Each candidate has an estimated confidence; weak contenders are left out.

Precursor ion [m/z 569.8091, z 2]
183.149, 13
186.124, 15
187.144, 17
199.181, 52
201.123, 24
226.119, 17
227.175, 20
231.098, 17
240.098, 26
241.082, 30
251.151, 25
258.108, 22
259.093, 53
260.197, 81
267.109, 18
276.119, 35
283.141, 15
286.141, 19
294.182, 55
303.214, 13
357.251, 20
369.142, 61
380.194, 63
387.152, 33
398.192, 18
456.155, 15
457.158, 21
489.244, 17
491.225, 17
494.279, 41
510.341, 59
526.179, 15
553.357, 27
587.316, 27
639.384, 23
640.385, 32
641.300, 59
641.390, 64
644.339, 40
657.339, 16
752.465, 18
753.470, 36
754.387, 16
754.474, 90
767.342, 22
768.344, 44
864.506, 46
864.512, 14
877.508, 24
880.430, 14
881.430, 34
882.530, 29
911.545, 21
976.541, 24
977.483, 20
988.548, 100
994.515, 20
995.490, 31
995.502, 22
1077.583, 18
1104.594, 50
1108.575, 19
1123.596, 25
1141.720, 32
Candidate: (+27.99)-TEQIEHILK
Reliability: 0.45
Not ruled out: T(+27.99)EQIEHILK (0.30)
Peak identities for the leading candidate:
mz,ion
231.10,a2
241.08,b2-H2O
259.09,b2
260.20,y2
369.14,b3-H2O
387.15,b3
510.34,y4
639.38,y5
752.47,y6

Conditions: organism=Saccharomyces cerevisiae. Sample conditions: material: affinity pull-down eluate. The peptides come from proteins digested with trypsin. Instrument of acquisition: Orbitrap Fusion Lumos. The software merged each recognised isotope cluster into one peak at charge 1.